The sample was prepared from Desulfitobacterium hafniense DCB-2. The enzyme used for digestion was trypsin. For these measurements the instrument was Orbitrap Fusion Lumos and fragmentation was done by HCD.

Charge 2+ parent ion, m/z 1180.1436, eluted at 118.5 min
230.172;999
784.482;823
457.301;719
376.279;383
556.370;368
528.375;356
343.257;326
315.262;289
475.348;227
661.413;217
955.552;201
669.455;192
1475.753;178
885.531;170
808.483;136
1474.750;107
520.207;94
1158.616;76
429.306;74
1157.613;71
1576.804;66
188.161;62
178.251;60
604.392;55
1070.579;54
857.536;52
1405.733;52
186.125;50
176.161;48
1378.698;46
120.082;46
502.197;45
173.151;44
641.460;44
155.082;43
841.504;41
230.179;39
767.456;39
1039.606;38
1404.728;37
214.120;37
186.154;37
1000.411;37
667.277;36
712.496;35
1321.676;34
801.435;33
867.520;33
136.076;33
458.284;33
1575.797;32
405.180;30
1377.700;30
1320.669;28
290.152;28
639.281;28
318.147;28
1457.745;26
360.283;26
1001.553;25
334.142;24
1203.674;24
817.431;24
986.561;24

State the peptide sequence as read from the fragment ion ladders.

The precursor ion at m/z 1180.1436 carries charge 2+, so its neutral mass is 2358.273 Da.

The y series goes from the C-terminus, and its starting value is water plus a proton (19.018):
y1 376.279: +357.261 = K(+229.16)
y2 475.348: +99.069 = V
y3 604.392: +129.044 = E
y4 661.413: +57.021 = G
y5 808.483: +147.070 = F
y6 955.552: +147.069 = F
y7 1070.579: +115.027 = D
y8 1157.613: +87.034 = S
y9 1320.669: +163.056 = Y
y10 1377.700: +57.031 = G
y11 1474.750: +97.050 = P
y12 1575.797: +101.047 = T
Last y ion to MH+: 783.48 = a gap of unknown composition

b series from the N-terminal end, starting value H+ (1.007):
b1 343.257: +342.250 = L/I with the terminal +229.16
b2 457.301: +114.044 = N
b3 556.370: +99.069 = V
b4 669.455: +113.085 = L/I
b5 784.482: +115.027 = D
b6 885.531: +101.049 = T
b8 1039.606: +154.075 = a gap, perhaps G + P
b ion 1404.728: +365.122 = a gap of unknown composition

matched_peptide = (tmt)-INVLDTPGYSDFFGEVK(tmt); calculated_mass = 2358.251 Da. The masses do not tell L from I, so that choice is not read from the ladders.

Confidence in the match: 99%
Peak assignments:
cleaved tag 230.17
b5 784.48
b2 457.30
y1 376.28
b3 556.37
a3 528.38
b1 343.26
a1 315.26
y2 475.35
y4 661.41
y6 955.55
b4 669.46
y11 iso1 1475.75
b6 885.53
y5 808.48
y11 1474.75
internal PGYSD 520.21
y8 iso1 1158.62
a2 429.31
y8 1157.61
y3 604.39
y7 1070.58
a6 857.54
b11 iso1 1405.73
internal NV-CO 186.13
y10 iso1 1378.70
immonium F 120.08
a4 641.46
internal PG 155.08
b5-NH3 767.46
b8 1039.61
b11 1404.73
internal NV 214.12
internal PGYSDF 667.28
y9 iso1 1321.68
b6-H2O 867.52
immonium Y 136.08
y12 1575.80
internal PGYS 405.18
y10 1377.70
y9 1320.67
internal PGY 318.15
internal FGE 334.14